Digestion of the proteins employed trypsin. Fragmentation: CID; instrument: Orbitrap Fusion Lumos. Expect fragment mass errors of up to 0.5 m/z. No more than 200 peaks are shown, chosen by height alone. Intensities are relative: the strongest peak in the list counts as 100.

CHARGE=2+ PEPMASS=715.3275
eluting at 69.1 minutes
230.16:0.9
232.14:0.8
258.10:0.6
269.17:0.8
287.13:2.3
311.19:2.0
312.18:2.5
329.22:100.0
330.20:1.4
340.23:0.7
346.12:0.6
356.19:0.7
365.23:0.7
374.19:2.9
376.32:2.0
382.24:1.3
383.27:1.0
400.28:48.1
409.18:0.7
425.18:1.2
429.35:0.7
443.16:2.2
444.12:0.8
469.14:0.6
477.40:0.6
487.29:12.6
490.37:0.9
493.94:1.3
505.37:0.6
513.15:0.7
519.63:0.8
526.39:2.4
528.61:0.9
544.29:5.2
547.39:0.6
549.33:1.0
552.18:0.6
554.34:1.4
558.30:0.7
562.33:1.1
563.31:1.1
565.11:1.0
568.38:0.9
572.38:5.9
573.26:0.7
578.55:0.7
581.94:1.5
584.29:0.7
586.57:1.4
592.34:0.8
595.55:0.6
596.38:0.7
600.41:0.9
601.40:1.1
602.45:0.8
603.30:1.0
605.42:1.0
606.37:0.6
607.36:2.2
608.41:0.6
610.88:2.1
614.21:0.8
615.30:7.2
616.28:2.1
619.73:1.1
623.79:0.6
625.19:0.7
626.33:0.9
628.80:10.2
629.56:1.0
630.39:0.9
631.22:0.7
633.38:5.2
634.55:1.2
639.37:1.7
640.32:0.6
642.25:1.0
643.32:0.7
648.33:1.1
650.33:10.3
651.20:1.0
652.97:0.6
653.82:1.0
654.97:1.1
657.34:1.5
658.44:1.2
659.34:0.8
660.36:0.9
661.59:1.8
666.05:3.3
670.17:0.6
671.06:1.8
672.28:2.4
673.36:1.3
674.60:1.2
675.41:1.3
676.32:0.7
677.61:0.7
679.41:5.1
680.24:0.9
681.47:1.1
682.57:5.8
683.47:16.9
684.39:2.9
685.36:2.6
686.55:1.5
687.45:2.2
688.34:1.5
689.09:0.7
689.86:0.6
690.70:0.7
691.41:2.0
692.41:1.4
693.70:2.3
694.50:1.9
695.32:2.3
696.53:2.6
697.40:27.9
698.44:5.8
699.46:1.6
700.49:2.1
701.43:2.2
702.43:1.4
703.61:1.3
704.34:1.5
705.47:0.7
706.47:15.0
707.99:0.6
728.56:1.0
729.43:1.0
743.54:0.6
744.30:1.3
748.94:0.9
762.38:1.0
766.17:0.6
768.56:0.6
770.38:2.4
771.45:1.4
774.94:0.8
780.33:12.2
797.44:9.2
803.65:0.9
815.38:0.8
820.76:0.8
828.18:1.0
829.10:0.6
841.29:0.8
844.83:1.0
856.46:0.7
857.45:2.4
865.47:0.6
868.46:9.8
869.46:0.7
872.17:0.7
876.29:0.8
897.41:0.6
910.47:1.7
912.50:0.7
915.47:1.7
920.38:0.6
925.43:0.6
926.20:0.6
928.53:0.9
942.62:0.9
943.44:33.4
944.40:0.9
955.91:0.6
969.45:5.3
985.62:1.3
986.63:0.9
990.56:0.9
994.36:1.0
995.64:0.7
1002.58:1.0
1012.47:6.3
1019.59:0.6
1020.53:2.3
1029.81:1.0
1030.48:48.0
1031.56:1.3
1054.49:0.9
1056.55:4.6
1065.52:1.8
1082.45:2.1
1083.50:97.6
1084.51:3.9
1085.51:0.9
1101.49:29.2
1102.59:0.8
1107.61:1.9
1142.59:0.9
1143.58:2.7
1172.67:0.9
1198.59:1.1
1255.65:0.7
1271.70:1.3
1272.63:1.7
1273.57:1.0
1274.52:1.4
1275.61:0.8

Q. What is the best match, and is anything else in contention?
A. [Acetyl]-MLSSTAM[Oxidation]YSAPGR, 0.99

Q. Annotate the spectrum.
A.
329.22,y3
400.28,y4
487.29,y5
650.33,y6
797.44,y7
868.46,y8
969.45,y9
1056.55,y10
1143.58,y11
572.38,y11++
628.80,y12++
287.13,b2
374.19,b3
780.33,b7
943.44,b8
1030.48,b9
1101.49,b10
312.18,y3-NH3
443.16,b4-H2O
544.29,b5-H2O
615.30,b6-H2O
1012.47,b9-H2O
1083.50,b10-H2O
706.47,parent-H2O++
444.12,b4-H2O isotope
616.28,b6-H2O isotope
651.20,y6 isotope
869.46,y8 isotope
944.40,b8 isotope
1031.56,b9 isotope
1102.59,b10 isotope

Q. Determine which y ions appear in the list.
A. y3, y4, y5, y6, y7, y8, y9, y10, y11 and y12.

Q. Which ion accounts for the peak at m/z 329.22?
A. Ion y3 is the peak at m/z 329.22: the last 3 residues (PGR), charge 1+.

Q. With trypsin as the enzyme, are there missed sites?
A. None.